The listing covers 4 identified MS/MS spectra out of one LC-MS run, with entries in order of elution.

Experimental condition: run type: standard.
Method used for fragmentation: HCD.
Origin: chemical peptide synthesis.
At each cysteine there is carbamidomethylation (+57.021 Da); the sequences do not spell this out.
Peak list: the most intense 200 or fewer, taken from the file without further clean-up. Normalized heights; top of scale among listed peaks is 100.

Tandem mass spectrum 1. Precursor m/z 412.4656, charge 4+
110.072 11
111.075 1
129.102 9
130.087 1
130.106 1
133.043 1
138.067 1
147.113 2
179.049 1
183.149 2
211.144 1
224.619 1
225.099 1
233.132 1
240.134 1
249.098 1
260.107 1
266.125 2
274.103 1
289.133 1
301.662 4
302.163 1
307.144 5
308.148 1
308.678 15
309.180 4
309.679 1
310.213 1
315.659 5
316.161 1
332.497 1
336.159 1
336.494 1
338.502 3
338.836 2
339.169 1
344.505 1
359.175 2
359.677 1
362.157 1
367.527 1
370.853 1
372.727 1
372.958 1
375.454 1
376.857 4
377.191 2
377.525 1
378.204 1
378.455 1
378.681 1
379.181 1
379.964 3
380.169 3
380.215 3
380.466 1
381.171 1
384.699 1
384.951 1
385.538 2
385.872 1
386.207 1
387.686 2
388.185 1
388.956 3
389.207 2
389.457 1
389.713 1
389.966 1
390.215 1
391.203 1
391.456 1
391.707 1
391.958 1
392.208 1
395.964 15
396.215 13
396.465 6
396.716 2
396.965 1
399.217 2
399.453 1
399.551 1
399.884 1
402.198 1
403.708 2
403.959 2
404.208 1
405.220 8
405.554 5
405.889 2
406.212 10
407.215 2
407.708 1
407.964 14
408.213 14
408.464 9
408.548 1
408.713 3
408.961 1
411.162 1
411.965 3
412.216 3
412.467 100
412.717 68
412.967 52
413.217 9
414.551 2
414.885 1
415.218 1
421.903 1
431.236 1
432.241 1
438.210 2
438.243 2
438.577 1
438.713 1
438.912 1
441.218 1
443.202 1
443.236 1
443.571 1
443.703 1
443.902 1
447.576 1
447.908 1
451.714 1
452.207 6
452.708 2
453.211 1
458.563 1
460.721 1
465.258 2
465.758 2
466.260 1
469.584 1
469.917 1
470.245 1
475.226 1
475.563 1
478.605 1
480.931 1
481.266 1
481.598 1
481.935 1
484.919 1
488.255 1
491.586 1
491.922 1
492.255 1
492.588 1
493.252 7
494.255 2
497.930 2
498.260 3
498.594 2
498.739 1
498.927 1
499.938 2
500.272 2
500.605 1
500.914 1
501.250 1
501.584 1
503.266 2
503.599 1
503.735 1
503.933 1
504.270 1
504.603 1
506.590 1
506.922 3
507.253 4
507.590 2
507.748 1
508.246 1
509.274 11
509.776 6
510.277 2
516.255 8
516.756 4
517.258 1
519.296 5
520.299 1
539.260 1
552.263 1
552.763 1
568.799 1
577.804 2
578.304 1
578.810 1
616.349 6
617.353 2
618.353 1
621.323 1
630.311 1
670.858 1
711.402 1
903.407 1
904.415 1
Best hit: HQNIHSGEKPIVCK (99%)
Theoretical neutral mass: 1645.8359 Da
Precursor error: -1.6 ppm
Observed mass: 1645.833 Da
Stretches of unproven order: none
Annotated peaks:
ion	m/z
p++++	412.467
p++++ M+1	412.717
p++++ M+2	412.967
y5++	308.678
p-NH3++++	408.213
p-H2O++++	407.964
y9++	509.274
Imm-H	110.072
y3+	406.212
p++++ M+3	413.217
p-NH3++++ M+1	408.464
y1-H2O+	129.102
b9++	516.255
b4+	493.252
y5+	616.349
b8++	452.207
y9++ M+1	509.776
y4+	519.296
y2+	307.144
b5++	315.659
y5++ M+1	309.180
b9++ M+1	516.756
b9-H2O++	507.253
b10+++	376.857
p-NH3++++ M+2	408.713
b3+	380.169
int. GEKP	412.216
y9-H2O++	500.272
y10++	577.804
b8++ M+1	452.708
int. PI-CO	183.149
y9++ M+2	510.277
b10+++ M+1	377.191
b6++	359.175
b11+++	414.551
y10+++	385.538
y3+ M+1	407.215
y5+ M+1	617.353
a4+	465.258
b4+ M+1	494.255
y1+	147.113
b7++	387.686
b2+	266.125
y13+++	503.933
b5++ M+1	316.161
y5++ M+2	309.679
y10++ M+1	578.304
b11+++ M+1	414.885
b3-H2O+	362.157
b8-H2O++	443.202
y1-NH3+	130.087
y4+ M+1	520.299
int. VC	260.107
b9++ M+2	517.258
b7-H2O++	378.681
y10+++ M+1	385.872
int. PI	211.144
b13+++	500.914
b5+	630.311
a4+ M+1	466.260
b12+++	447.576
b13+++ M+1	501.250
b8+	903.407
y10-H2O++	568.799
y13+++ M+1	504.270
b10+++ M+2	377.525
y13++++	378.204
b8++ M+2	453.211
b12+++ M+1	447.908
Imm-C(cam)	133.043
b2-NH3+	249.098
b11++	621.323
y6++	372.727
b8-H2O++ M+1	443.703
int. PIV	310.213
p-NH3++++ M+3	408.961
b7++ M+1	388.185
Imm-H M+1	111.075
y10+++ M+2	386.207
y2-H2O+	289.133
b13+++ M+2	501.584
y5+ M+2	618.353
b6++ M+1	359.677
y2+ M+1	308.148
b3+ M+1	381.171
b12++	670.858
int. HS	225.099
y10++ M+2	578.810
y13+++ M+2	504.603
int. SGEK	402.198
b11+++ M+2	415.218
int. SGE	274.103
int. PIVC	470.245
b7-H2O++ M+1	379.181
b9+++	344.505
int. HSGE	411.162
y1-H2O+ M+1	130.106
y13++++ M+1	378.455
b8+ M+1	904.415

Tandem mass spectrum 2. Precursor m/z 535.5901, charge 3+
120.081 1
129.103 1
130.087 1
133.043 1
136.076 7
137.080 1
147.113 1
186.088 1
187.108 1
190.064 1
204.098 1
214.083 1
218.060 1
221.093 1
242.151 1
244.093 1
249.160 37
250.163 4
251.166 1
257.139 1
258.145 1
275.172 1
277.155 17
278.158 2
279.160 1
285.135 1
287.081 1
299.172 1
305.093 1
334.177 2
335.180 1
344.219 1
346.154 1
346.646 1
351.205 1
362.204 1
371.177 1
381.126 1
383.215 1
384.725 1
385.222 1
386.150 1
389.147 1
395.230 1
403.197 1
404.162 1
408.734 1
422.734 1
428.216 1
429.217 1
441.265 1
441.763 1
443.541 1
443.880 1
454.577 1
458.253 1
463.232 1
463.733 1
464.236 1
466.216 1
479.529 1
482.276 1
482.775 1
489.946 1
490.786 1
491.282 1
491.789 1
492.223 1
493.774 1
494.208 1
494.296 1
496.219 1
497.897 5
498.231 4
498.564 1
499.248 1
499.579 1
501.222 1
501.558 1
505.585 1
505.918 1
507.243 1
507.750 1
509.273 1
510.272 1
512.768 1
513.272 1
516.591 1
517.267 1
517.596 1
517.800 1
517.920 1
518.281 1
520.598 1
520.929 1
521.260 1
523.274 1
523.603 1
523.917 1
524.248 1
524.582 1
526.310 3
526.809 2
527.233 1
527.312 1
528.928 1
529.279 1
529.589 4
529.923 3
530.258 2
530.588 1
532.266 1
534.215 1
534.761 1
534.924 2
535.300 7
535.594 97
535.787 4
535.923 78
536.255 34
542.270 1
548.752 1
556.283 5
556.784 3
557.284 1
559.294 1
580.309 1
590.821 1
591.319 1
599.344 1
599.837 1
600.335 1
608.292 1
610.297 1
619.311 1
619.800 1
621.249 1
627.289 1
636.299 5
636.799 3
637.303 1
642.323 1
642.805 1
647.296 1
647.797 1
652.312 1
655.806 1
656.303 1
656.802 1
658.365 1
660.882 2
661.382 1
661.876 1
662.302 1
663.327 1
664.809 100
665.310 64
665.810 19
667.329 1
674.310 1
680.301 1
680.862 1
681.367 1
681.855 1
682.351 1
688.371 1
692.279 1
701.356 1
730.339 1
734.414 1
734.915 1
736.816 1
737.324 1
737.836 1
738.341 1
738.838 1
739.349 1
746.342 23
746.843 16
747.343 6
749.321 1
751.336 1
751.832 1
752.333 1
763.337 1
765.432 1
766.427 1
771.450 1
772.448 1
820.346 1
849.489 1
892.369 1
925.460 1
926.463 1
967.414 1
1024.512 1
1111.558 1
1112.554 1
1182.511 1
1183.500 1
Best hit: LYGCSVCGKAFSQK (90%)
Theoretical neutral mass: 1603.7487 Da
Precursor error: -0.1 ppm
Observed mass: 1603.748 Da
Stretches of unproven order: G8-K9
Annotated peaks:
ion	m/z
y12++	664.809
p+++	535.594
p+++ M+1	535.923
y12++ M+1	665.310
a2+	249.160
p+++ M+2	536.255
y13++	746.342
y12++ M+2	665.810
b2+	277.155
y13++ M+1	746.843
Imm-Y	136.076
y13++ M+2	747.343
y13+++	497.897
y10++	556.283
y11++	636.299
a2+ M+1	250.163
y13+++ M+1	498.231
p-H2O+++	529.589
p-H2O+++ M+1	529.923
y11++ M+1	636.799
y10++ M+1	556.784
p-H2O+++ M+2	530.258
b2+ M+1	278.158
b3+	334.177
y13+++ M+2	498.564
y9++	512.768
y8++	463.232
y12-H2O++ M+1	656.303
y11++ M+2	637.303
y1-H2O+	129.103
y12-H2O++	655.806
y1+	147.113
y5+	580.309
y8+	925.460
y3+	362.204
y10++ M+2	557.284
y9++ M+1	513.272
y12+++	443.541
b4+	494.208
Imm-Y M+1	137.080
y7+	765.432
y4+	509.273
y8++ M+1	463.733
y12-H2O++ M+2	656.802
int. GC	218.060
y12+++ M+1	443.880
y8+ M+1	926.463
int. GCS	305.093
b3+ M+1	335.180
p-H2O+++ M+3	530.588
y7++	383.215
y2+	275.172
y10+	1111.558
int. GCS-H2O	287.081
a4+	466.216
int. YGC	381.126
Imm-C(cam)	133.043
int. YG	221.093
y10+ M+1	1112.554
y1-NH3+	130.087
Imm-F	120.081
b10++	548.752
y8++ M+2	464.236
a2+ M+2	251.166
int. GCSV	404.162
int. CGK	346.154
y11-H2O++	627.289
y4+ M+1	510.272
b2+ M+2	279.160
b6-H2O+	662.302
int. GC-CO	190.064
int. SV	187.108

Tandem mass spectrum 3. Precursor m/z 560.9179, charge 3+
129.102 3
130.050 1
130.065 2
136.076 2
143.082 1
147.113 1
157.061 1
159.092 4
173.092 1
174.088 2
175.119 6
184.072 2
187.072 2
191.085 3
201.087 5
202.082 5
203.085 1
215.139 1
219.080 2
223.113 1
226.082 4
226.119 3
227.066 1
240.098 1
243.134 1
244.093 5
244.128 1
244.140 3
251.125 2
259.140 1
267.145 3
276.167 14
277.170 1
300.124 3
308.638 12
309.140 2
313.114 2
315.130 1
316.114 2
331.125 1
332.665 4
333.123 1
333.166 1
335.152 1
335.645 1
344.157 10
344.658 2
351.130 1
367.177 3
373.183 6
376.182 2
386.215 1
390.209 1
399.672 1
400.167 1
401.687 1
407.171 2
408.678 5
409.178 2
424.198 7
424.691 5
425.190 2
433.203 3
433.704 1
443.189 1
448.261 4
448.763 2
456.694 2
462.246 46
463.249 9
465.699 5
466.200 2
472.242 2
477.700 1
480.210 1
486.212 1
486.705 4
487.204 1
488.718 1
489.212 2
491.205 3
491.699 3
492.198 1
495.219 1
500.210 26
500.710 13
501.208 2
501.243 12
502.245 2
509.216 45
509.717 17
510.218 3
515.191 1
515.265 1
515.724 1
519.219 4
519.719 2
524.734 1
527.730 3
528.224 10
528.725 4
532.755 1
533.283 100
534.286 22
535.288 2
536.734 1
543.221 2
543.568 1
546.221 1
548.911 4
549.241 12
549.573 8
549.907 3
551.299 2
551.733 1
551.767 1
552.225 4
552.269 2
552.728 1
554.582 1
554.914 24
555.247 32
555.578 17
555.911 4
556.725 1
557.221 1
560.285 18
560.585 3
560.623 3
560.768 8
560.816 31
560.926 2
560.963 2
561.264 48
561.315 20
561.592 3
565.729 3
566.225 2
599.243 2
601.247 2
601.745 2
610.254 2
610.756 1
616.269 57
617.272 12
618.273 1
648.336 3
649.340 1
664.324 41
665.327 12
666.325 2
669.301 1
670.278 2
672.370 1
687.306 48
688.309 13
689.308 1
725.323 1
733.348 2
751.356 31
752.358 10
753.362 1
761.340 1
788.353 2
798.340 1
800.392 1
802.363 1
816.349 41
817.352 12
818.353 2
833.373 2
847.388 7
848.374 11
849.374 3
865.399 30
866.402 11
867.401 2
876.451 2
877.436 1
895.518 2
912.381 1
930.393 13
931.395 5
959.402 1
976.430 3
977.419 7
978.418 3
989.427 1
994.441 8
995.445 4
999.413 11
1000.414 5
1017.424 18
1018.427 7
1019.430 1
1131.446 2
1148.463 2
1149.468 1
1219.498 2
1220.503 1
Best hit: RSEQDAENSMAWTR (99%)
Theoretical neutral mass: 1679.7322 Da
Precursor error: -0.2 ppm
Observed mass: 1679.732 Da
Stretches of unproven order: R1-S2
Annotated peaks:
ion	m/z
y4+	533.283
b5+	616.269
b6+	687.306
y3+	462.246
b9++	509.216
y5+	664.324
b7+	816.349
p-NH3+++	555.247
y6+	751.356
y7+	865.399
b9-H2O++	500.210
p-H2O+++	554.914
y4+ M+1	534.286
b9+	1017.424
b9++ M+1	509.717
p-NH3+++ M+1	555.578
y2+	276.167
b6+ M+1	688.309
b9-H2O++ M+1	500.710
b8+	930.393
b7+ M+1	817.352
y5+ M+1	665.327
b5+ M+1	617.272
b5++	308.638
b4+	501.243
y7+ M+1	866.402
b9-H2O+	999.413
y7-NH3+	848.374
y6+ M+1	752.358
b6++	344.157
y3+ M+1	463.249
y8+	994.441
y7-H2O++	424.198
b9+ M+1	1018.427
y8-NH3+	977.419
y7-H2O+	847.388
b3+	373.183
y1+	175.119
int. NS	202.082
b8+ M+1	931.395
int. QD	244.093
b8++	465.699
b7++	408.678
b9-H2O+ M+1	1000.414
y7-NH3++	424.691
int. AE	201.087
Imm-W	159.092
p-NH3+++ M+2	555.911
y5++	332.665
y8+ M+1	995.445
y7++	433.203
y8-NH3+ M+1	978.418
int. SM-CO	191.085
y6-H2O++	367.177
b10-H2O++	565.729
y8-H2O+	976.430
y4++	267.145
b5-NH3++	300.124
y7-NH3+ M+1	849.374
b9++ M+2	510.218
b2+	244.140
b5-NH3+	599.243
b5++ M+1	309.140
b8++ M+1	466.200
b9-H2O++ M+2	501.208
int. ENS-H2O	313.114
a7+	788.353
b4+ M+1	502.245
b4++	251.125
b11-NH3++	601.745
b6-NH3+	670.278
int. SM	219.080
b7+ M+2	818.353
b11+	1219.498
y7+ M+2	867.401
int. DAE	316.114
y5+ M+2	666.325
y7-NH3++ M+1	425.190
y6-H2O+	733.348
b6++ M+1	344.658
y6++	376.182
y4+ M+2	535.288
b7++ M+1	409.178
b10-NH3+	1131.446
b11-H2O++	601.247
b8-H2O++	456.694
b10+	1148.463
int. NS-CO	174.088
int. NS-H2O	184.072
int. DA	187.072
y8-NH3++	489.212
b11++	610.254
b7-H2O+	798.340
y6+ M+2	753.362
b6+ M+2	689.308
b6-H2O+	669.301
int. MA	203.085
y7++ M+1	433.704
y5++ M+1	333.166
b5+ M+2	618.273
b6-H2O++	335.152
y2-NH3+	259.140
b11+ M+1	1220.503
int. QDA	315.130
b7-H2O++	399.672
y3-NH3++	223.113
b6-NH3++	335.645
int. NSM	333.123
b7-NH3++	400.167
y9-NH3++	524.734
int. AE-CO	173.092
int. ENS	331.125
y2+ M+1	277.170
b8-H2O+	912.381
b11++ M+1	610.756
a9+	989.427
b10+ M+1	1149.468
y8-H2O++	488.718
b9+ M+2	1019.430

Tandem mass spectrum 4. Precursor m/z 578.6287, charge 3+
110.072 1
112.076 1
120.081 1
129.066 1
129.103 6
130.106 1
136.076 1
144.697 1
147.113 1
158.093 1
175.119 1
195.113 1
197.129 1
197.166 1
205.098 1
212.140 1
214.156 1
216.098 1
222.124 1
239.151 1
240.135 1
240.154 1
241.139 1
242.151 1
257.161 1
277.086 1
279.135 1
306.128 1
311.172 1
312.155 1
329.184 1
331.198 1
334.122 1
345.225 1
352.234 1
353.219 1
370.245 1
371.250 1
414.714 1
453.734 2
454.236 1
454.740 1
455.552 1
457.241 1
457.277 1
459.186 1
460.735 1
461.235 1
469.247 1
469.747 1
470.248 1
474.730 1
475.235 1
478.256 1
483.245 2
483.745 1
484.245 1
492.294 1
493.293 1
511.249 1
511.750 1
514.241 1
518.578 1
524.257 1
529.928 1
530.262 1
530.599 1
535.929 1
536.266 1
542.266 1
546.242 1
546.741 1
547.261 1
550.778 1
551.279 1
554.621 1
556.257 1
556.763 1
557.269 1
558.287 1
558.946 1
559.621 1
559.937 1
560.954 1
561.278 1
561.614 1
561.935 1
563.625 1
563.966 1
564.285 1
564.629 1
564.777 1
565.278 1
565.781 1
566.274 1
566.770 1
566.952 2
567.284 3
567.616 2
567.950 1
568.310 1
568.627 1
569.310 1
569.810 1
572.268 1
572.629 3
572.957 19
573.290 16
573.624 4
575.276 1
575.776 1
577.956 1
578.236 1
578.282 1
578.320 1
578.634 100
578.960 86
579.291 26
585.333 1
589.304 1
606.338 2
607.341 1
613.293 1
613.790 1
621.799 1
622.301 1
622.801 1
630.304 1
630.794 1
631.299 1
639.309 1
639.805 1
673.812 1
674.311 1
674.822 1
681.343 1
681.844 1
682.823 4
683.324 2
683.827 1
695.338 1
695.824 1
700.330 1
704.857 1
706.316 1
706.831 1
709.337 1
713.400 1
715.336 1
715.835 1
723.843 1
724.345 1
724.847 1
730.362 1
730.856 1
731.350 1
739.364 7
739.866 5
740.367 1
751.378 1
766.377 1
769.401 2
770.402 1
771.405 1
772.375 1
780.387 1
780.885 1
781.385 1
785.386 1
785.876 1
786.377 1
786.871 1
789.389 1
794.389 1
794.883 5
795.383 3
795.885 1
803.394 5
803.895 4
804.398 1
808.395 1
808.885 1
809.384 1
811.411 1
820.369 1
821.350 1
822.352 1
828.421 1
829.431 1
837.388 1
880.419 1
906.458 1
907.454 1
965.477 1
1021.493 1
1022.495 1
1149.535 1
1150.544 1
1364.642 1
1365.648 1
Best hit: KQLSQQDHYNFGLR (99%)
Theoretical neutral mass: 1732.8645 Da
Precursor error: -0.1 ppm
Observed mass: 1732.864 Da
Stretches of unproven order: none
Annotated peaks:
ion	m/z
p+++	578.634
p-NH3+++	572.957
p-NH3+++ M+1	573.290
y12++	739.364
y12++ M+1	739.866
y13++	803.394
y13-NH3++	794.883
p-NH3+++ M+2	573.624
y13++ M+1	803.895
y11++	682.823
y13-NH3++ M+1	795.383
p-H2O+++	572.629
y11++ M+1	683.324
y5+	606.338
y6+	769.401
b8++	483.245
y7++	453.734
y13-H2O++	794.389
b2-NH3+	240.135
y12++ M+2	740.367
y13++ M+2	804.398
b2-H2O+	239.151
y13-NH3++ M+2	795.885
b9++	564.777
b8++ M+1	483.745
y1+	175.119
y7++ M+1	454.236
b7+	828.421
y6+ M+1	770.402
y4+	492.294
y5+ M+1	607.341
y12-NH3++	730.856
b10++	621.799
b2+	257.161
b3+	370.245
y11++ M+2	683.827
y7+	906.458
y3+	345.225
y10-NH3++	630.794
b9++ M+1	565.278
y12-H2O++	730.362
y9++	575.276
Imm-H	110.072
y10++	639.309
y8++	511.249
Imm-Y	136.076
y8+	1021.493
b12++	723.843
y13+++ M+1	536.266
b8-NH3++	474.730
b10++ M+1	622.301
y9-H2O++ M+1	566.770
y13+++	535.929
b3-NH3+	353.219
y10++ M+1	639.805
y10-NH3++ M+1	631.299
b13++	780.387
int. QL-CO	214.156
y11-NH3++	674.311
int. QL	242.151
y9-H2O++	566.274
y10-H2O++	630.304
b13++ M+1	780.885
y8++ M+1	511.750
y9++ M+1	575.776
b3-H2O+	352.234
b7+ M+1	829.431
y11-H2O++	673.812
y7+ M+1	907.454
b12++ M+1	724.345
b5+	585.333
int. FG	205.098
y8+ M+1	1022.495
int. SQ	216.098
b8-NH3++ M+1	475.235
b8+	965.477
y1-NH3+	158.093
y4+ M+1	493.293
b11++	695.338
y11+	1364.642
b4+	457.277
int. QLSQ	457.241
int. QLS	329.184
b6+	713.400
y7++ M+2	454.740
b2-NH3+ M+1	241.139
b9++ M+2	565.781
b10++ M+2	622.801
b12++ M+2	724.847
int. QLS-H2O	311.172
b2-H2O+ M+1	240.154
int. SQQD	459.186
y6+ M+2	771.405
b7++	414.714
b12-NH3++	715.336
y11+++	455.552
b5-NH3+	568.310
b12-NH3++ M+1	715.835
b13++ M+2	781.385
y11+ M+1	1365.648
b3+ M+1	371.250
b8++ M+2	484.245
b2-H2O++	120.081